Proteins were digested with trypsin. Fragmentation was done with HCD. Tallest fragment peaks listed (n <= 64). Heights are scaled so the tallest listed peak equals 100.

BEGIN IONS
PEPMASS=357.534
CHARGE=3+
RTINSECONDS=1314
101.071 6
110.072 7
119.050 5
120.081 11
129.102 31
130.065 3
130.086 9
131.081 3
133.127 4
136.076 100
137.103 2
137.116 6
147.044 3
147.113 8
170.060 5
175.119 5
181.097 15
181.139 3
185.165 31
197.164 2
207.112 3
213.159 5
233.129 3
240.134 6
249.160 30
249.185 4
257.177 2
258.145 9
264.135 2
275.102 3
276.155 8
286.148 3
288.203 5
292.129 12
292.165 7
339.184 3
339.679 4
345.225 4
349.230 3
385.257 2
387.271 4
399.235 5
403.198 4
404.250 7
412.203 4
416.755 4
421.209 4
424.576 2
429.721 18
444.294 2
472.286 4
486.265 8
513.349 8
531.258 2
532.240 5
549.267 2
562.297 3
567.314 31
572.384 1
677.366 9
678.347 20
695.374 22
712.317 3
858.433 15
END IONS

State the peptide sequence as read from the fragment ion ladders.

Precursor neutral mass is 1069.580 Da (m/z 357.534, charge state 3+).

y series (read from the C-terminus; start 19.018, water plus a proton):
y1 147.113: +128.095 = K
y2 276.155: +129.042 = E
y3 404.250: +128.095 = K
y4 567.314: +163.064 = Y
y5 695.374: +128.060 = Q
y6 858.433: +163.059 = Y
From: last y ion; to: whole peptide (MH+); difference: 212.15 = perhaps L/I + V (order unknown)

Combined: [gap 212.15]YQYKEK. These steps give only the mass of each gap.

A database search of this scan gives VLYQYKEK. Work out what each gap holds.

VL accounts for the 212.15 gap (calc. 212.152).
The whole peptide comes to 1069.581 Da, against 1069.580 measured.

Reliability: 99%
Marked peaks: 101.071 = Q immonium, 129.102 = y1-H2O, 130.086 = y1-NH3, 136.076 = Y immonium, 147.113 = y1, 185.165 = a2, 213.159 = b2, 258.145 = y2-H2O, 264.135 = internal YQ-CO, 276.155 = y2, 292.129 = internal YQ, 292.165 = internal YK, 339.184 = y5-H2O++, 339.679 = y5-NH3++, 404.250 = y3, 421.209 = y6-NH3++, 429.721 = y6++, 486.265 = y7++, 549.267 = internal QYKE, 567.314 = y4, 677.366 = y5-H2O, 678.347 = y5-NH3, 695.374 = y5, 858.433 = y6